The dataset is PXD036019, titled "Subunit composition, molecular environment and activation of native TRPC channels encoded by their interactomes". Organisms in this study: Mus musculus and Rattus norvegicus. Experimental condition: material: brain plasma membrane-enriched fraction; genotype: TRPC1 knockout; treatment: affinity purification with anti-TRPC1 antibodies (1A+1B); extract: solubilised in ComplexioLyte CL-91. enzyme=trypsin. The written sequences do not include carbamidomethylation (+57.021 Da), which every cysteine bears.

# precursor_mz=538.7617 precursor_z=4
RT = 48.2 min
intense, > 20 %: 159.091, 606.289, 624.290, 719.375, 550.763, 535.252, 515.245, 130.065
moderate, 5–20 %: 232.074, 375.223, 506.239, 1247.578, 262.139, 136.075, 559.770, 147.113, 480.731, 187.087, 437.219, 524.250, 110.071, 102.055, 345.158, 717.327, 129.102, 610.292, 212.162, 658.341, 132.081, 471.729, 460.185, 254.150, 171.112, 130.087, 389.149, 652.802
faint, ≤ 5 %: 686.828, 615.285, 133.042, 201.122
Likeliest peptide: VAAHAAHSQSSAEWIACLDK
Conf.: 99%
Modified residues: only the fixed ones
Formula: C92H142N28O30S
Theoretical neutral mass: 2151.0167 Da
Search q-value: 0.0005
From protein: Rap guanine nucleotide exchange factor 4 (Rapgef4, Q9EQZ6)
Residues: 2-21
Residues the ladder does not order: V1-A2, A3-H7, S8-Q9
Fragment ions: 102.06 -> imm(E) | 110.07 -> imm(H) | 129.10 -> y1-H2O+ | 130.09 -> y1-NH3+ | 133.04 -> imm(C(cam)) | 147.11 -> y1+ | 159.09 -> imm(W) | 171.11 -> b2+ | 232.07 -> internal-AC | 262.14 -> y2+ | 345.16 -> internal-IAC | 375.22 -> y3+ | 389.15 -> internal-CLD | 437.22 -> b9++ | 460.19 -> internal-ACLD | 471.73 -> b10-H2O++ | 480.73 -> b10++ | 515.25 -> b11-H2O++ | 524.25 -> b11++ | 535.25 -> y4+ | 550.76 -> b12-H2O++ | 559.77 -> b12++ | 606.29 -> y5+ | 615.29 -> b13-H2O++ | 624.29 -> b13++ | 658.34 -> b7+ | 717.33 -> b14++ | 719.38 -> y6+ | 1247.58 -> b13+